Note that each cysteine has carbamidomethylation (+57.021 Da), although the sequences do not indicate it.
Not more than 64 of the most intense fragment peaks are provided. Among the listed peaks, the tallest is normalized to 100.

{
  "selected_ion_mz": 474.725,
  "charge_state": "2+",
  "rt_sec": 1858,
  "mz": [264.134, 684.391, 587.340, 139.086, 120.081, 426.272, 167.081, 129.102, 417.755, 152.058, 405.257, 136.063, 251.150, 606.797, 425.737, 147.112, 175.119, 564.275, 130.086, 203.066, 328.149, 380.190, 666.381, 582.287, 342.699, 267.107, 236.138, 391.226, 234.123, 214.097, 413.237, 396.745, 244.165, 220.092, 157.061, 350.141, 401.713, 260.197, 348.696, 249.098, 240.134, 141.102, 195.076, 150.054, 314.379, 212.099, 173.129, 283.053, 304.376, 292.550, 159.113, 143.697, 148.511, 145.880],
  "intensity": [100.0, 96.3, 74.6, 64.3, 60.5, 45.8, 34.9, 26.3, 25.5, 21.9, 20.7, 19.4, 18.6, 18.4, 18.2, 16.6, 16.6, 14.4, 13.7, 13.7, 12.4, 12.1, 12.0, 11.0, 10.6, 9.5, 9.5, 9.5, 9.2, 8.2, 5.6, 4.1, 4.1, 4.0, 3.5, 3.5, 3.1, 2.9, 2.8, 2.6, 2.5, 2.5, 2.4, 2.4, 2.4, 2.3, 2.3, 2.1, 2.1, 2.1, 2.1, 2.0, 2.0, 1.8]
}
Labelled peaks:
147.112 y1 +K
260.197 y2 +I
587.340 y5 +PET
684.391 y6 +P
342.699 y6^2
391.226 y7^2 +P
129.102 y1-H2O
130.086 y1-NH3
666.381 y6-H2O
167.081 b2-H3PO4
264.134 b3-H3PO4
425.737 precursor-H3PO4^2
328.149 internal-PET
Possible peptides: {"S[Phospho]PPPETIK": 0.95}
Bonds covered: 5 of 7; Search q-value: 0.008; Stretches of unproven order: P4-T6

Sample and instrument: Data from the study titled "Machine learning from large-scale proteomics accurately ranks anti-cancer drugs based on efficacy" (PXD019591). The sample comes from Homo sapiens. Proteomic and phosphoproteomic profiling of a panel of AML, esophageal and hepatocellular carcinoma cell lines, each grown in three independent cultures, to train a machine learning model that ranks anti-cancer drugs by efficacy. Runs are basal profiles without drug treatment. Experimental condition: material: cancer cell line. Proteins were subjected to digestion with trypsin. Spectra were acquired on Q Exactive Plus.